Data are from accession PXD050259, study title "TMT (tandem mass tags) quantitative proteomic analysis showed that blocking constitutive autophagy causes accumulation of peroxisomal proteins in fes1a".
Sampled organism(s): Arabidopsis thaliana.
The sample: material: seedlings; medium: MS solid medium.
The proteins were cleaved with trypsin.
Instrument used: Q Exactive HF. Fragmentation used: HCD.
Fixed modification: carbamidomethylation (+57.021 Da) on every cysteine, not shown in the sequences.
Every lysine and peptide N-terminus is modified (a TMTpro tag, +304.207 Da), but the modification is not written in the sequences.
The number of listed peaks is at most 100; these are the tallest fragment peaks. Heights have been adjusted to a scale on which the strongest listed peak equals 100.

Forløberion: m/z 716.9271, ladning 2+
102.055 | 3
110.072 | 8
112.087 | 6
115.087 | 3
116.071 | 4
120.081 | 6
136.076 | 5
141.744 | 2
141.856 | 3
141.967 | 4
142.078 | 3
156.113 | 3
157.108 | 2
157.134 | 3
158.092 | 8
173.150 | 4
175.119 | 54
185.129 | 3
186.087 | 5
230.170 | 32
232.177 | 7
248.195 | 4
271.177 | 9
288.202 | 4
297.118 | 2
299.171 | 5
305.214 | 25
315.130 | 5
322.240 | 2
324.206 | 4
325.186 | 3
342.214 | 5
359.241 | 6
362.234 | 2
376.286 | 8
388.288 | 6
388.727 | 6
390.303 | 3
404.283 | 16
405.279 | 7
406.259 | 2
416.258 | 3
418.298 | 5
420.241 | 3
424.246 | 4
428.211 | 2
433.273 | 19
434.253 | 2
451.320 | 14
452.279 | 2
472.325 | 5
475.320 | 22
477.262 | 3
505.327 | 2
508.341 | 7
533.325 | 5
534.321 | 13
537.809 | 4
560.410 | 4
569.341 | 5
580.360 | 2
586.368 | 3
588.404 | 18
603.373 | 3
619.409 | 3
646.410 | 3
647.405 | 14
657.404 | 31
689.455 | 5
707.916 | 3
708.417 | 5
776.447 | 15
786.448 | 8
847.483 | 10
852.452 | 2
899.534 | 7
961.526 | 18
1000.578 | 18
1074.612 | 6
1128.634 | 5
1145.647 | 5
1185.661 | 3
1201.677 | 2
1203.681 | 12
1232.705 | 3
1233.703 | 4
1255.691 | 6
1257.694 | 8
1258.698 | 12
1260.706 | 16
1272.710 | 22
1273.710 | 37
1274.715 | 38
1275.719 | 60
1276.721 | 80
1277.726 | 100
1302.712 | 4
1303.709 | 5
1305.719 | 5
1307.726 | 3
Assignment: QTIEANLALR
Probability: 0.99
PTMs: only the fixed ones | Formula: C56[13C]7H110N16[15N]2O19 | Calculated monoisotopic mass: 1431.8370 Da | Protein: ATP synthase epsilon chain, chloroplastic (atpE, P09468) | Position in protein: 111-120 | Precursor neutral mass: 1431.840 Da
Marked peaks:
- imm(E), 102.055
- imm(R-NH3), 112.087
- y1-H2O, 157.108
- y1-NH3, 158.092
- y1, 175.119
- y2-NH3, 271.177
- y2, 288.202
- internal EAN-H2O, 297.118
- internal ANL, 299.171
- tag ion, 305.214
- internal EAN, 315.130
- y3-NH3, 342.214
- y3, 359.241
- a1, 405.279
- b1, 433.273
- y4, 472.325
- b2, 534.321
- y5-NH3, 569.341
- y5, 586.368
- a3, 619.409
- b3, 647.405
- y6, 657.404
- p-H2O^2+, 707.916
- p-NH3^2+, 708.417
- b4, 776.447
- y7, 786.448
- b5, 847.483
- y8, 899.534
- b6, 961.526
- y9, 1000.578
- b7, 1074.612
- b8, 1145.647